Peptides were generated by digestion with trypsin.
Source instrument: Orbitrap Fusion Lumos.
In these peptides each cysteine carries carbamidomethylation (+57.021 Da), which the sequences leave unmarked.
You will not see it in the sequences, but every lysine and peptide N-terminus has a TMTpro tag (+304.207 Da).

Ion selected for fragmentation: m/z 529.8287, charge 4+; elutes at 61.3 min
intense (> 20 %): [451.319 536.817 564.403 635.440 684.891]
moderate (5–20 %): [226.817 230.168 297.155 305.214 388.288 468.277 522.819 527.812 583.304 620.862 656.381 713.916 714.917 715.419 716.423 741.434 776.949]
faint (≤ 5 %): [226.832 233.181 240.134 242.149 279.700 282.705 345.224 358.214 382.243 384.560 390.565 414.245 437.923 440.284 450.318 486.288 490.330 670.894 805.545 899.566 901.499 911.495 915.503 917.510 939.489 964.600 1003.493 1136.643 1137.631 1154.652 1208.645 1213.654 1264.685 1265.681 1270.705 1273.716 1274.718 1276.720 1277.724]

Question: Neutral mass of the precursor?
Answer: Result 2115.286 Da; calc: (m/z − 1.00728) × 4.

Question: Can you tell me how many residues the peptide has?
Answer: 12 residues.

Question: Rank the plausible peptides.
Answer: YN(deam)GKPAAGIAIK (0.99)

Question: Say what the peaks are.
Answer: 451.319 is y1, 564.403 is y2, 282.705 is y2++, 635.440 is y3, 805.545 is y5, 468.277 is b1, 583.304 is b2, 536.817 is b4++, 620.862 is b6++, 656.381 is b7++, 684.891 is b8++, 741.434 is b9++, 776.949 is b10++, 527.812 is b4-H2O++, 440.284 is a1, 240.134 is internal PAA, 242.149 is internal AGI, 297.155 is internal PAAG, 490.330 is internal GK, 305.214 is intact tag